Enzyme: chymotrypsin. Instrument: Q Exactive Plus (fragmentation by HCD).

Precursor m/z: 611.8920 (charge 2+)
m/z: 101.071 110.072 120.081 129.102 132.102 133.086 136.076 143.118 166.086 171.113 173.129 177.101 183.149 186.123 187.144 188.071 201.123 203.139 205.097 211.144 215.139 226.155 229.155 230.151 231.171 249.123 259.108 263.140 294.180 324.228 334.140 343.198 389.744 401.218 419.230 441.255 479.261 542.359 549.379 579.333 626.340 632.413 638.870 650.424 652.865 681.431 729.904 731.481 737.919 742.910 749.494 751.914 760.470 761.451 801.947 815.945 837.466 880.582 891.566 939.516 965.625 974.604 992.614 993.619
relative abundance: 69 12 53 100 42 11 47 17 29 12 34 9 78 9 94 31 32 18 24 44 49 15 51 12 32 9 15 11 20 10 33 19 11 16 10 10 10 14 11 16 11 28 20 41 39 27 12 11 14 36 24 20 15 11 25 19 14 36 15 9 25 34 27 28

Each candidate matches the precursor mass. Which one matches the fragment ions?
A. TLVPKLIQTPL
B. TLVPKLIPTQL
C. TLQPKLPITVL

Candidate C, TLQPKLPITVL.

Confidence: 99%
Ions assigned: a2 at 187.144, immonium Q at 101.071, b2 at 215.139, y1 at 132.102, int(PKLPIT) at 650.424, y8 at 880.582, b9-H2O at 974.604, y2 at 231.171, b9 13C at 993.619, b9 at 992.614, b6 at 681.431, b3 at 343.198, b8 at 891.566, b7-H2O at 760.470, y5 at 542.359, int(PKLPI) at 549.379, b7-NH3 at 761.451, b7 2+ at 389.744, int(LPI) at 324.228